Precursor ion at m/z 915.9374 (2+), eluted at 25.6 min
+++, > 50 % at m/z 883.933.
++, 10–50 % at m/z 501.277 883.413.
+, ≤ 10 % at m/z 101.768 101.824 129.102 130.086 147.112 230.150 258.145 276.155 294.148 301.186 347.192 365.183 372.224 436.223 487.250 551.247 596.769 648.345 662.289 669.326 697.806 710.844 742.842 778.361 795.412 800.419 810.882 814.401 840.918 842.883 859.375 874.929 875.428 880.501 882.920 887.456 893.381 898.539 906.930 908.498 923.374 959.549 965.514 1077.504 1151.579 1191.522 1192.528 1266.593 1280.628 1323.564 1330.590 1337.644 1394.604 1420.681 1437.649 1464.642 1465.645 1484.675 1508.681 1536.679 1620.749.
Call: RKTDFFIGGEEGM[Oxidation]AEK
Match confidence: 0.99
Formula: C79H123N21O27S
Precursor mass error: -0.8 ppm
Intensity explained: 57%
Bond coverage: 11 of 15
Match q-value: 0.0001
Observed mass: 1829.860 Da
Order not shown by the fragments: R1-D4, G9-E10
Marked peaks: 883.933: parent-CH4SO++, 501.277: b4, 129.102: y1-H2O, 908.498: b7, 906.930: parent-H2O++, 147.112: y1, 1280.628: b11, 1151.579: b10, 859.375: y9-CH4SO, 923.374: y9, 880.501: a7, 842.883: b15++, 1330.590: y12, 551.247: y5, 1266.593: y12-CH4SO, 347.192: y3, 795.412: b6, 130.086: y1-NH3, 487.250: y5-CH4SO, 258.145: y2-H2O, 965.514: b8, 742.842: b13++, 1337.644: b12, 276.155: y2, 669.326: b12++, 1420.681: b13-CH4SO, 648.345: b5, 1484.675: b13, 778.361: b14++
Looks chimeric with: LAEQAERYDDMAAAM[Oxidation]K (2+), giving 294.148: y2, 365.183: y3, 436.223: y4, 1191.522: b10, 1464.642: b13

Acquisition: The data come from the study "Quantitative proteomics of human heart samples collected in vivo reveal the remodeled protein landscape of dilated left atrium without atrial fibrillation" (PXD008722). Sample species: Homo sapiens. The peptides result from digestion with trypsin. Which instrument and fragmentation? Q Exactive and HCD.